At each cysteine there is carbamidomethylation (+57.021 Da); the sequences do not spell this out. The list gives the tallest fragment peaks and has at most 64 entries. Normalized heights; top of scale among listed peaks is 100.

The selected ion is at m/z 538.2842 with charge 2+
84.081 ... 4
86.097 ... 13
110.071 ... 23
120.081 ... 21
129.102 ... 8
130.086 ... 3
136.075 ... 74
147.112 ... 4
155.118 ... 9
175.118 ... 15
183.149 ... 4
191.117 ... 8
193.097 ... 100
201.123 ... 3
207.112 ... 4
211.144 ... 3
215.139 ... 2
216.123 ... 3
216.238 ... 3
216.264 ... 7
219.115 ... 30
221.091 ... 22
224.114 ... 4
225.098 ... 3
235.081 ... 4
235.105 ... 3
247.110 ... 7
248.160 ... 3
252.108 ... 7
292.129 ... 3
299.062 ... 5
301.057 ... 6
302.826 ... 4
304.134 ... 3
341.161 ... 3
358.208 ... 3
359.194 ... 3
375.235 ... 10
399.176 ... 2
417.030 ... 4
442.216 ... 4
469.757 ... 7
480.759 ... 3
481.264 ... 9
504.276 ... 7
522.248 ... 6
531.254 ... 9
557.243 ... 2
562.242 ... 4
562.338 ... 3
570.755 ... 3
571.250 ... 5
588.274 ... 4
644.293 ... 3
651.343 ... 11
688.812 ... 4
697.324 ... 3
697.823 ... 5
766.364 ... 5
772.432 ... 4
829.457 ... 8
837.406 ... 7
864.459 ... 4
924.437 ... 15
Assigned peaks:
- 147.112: y1 +K
- 248.160: y2 +T
- 772.432: y6
- 829.457: y7 +G
- 247.110: b2 +M[Oxidation]V
- 304.134: b3 +G
- 129.102: y1-H2O
- 130.086: y1-NH3
- 358.208: y3-H2O
- 359.194: y3-NH3
- 219.115: a2
- 84.081: imm K-NH3
- 86.097: imm L/I
Proposed peptides:
#1 M[Oxidation]VGPWIQTK: 50%
Measured neutral mass: 1074.554 Da

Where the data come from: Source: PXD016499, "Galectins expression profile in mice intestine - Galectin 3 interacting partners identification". Taxonomy: Mus musculus. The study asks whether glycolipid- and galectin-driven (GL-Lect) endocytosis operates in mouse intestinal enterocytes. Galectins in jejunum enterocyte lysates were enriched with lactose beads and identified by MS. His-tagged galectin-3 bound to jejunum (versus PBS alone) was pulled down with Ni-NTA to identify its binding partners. Sample conditions: strain: C57BL/6; material: jejunum enterocytes. Protease used: trypsin. Acquired with HCD fragmentation.